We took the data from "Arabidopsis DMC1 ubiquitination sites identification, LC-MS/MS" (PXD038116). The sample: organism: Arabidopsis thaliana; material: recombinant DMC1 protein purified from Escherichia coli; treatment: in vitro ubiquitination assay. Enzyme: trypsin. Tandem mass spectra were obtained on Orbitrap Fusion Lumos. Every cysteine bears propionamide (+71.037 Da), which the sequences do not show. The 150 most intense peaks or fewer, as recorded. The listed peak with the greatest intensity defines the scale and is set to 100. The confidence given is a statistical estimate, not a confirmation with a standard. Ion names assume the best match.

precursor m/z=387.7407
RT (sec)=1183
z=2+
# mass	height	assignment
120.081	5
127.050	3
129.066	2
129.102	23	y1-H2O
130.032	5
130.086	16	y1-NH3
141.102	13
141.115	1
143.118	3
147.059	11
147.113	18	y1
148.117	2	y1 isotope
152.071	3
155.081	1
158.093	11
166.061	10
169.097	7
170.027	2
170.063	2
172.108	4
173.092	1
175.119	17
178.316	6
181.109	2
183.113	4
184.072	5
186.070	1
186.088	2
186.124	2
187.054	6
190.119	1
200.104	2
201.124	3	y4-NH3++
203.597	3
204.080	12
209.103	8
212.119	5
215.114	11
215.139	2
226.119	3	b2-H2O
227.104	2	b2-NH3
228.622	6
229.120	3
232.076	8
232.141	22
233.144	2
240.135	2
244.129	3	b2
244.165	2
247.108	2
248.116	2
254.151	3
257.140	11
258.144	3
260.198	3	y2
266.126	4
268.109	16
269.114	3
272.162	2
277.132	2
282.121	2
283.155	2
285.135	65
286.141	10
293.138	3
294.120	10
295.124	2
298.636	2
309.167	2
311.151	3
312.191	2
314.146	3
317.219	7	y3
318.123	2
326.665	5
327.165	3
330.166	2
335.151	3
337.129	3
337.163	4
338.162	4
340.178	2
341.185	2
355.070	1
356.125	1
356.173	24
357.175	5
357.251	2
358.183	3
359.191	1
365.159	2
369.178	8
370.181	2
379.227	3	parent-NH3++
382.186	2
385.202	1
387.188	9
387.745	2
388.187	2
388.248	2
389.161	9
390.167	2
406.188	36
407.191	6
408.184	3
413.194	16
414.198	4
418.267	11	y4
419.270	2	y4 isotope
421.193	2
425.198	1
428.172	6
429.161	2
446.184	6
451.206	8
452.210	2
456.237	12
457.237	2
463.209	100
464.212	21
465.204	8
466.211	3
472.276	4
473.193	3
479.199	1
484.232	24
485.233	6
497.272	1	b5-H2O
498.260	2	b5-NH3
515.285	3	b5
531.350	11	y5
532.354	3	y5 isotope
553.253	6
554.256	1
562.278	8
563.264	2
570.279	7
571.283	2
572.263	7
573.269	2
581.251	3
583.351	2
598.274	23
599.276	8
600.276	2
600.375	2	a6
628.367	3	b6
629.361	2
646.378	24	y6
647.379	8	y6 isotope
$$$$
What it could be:
#1 KN(+0.98)LTGIK (confidence 0.90)
Modifications: deamidation on N2
Molecular formula: C34H63N9O11
Calculated mass: 773.4647 Da
Share of listed intensity explained: 16%
Backbone bonds with an ion: 6 of 6
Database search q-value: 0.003
Neutral mass: 773.467 Da